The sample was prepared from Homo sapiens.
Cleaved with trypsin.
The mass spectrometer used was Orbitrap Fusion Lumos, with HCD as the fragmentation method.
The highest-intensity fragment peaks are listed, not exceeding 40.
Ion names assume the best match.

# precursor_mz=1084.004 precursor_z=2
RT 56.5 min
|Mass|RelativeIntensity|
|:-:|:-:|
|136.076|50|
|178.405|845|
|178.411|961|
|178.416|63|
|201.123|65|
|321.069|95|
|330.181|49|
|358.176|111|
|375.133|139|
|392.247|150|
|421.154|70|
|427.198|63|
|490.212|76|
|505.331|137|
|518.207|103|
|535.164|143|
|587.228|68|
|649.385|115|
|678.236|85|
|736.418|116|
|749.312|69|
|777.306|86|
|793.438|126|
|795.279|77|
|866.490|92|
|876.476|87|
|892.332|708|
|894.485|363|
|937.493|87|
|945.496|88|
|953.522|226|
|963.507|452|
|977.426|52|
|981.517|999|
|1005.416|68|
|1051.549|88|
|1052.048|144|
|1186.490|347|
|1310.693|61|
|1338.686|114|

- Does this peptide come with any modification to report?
  Yes. Reportable: a TMTpro tag on the N-terminus, carbamidomethylation on C12 and carbamidomethylation on C13.

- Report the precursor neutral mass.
  It is 2165.993 Da, since (m/z − 1.00728) × 2 gives that value.

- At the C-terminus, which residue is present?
  Y = tyrosine.

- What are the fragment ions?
  1186.49 [y9], 392.25 [b1 +(+304.21)-S], 505.33 [b2 +I], 649.39 [b4 +GS], 736.42 [b5 +S], 793.44 [b6 +G], 894.49 [b7 +T], 981.52 [b8 +S], 1338.69 [b11 +PPY], 876.48 [b7-H2O], 963.51 [b8-H2O], 866.49 [a7], 953.52 [a8], 1310.69 [a11], 358.18 [internal PPY], 375.13 [internal C(+57.02)VD], 421.15 [internal PYC(+57.02)], 518.21 [internal PPYC(+57.02)], 535.16 [internal C(+57.02)C(+57.02)VD], 678.24 [internal PPYC(+57.02)C(+57.02)], 777.31 [internal PPYC(+57.02)C(+57.02)V], 795.28 [internal PYC(+57.02)C(+57.02)VD], 136.08 [Y immonium]

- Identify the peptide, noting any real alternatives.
  * (+304.21)-SIGSSGTSPPYC(+57.02)C(+57.02)VDLY 0.99

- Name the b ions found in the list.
  b1, b2, b4, b5, b6, b7, b8 and b11.

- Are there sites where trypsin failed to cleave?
  Zero.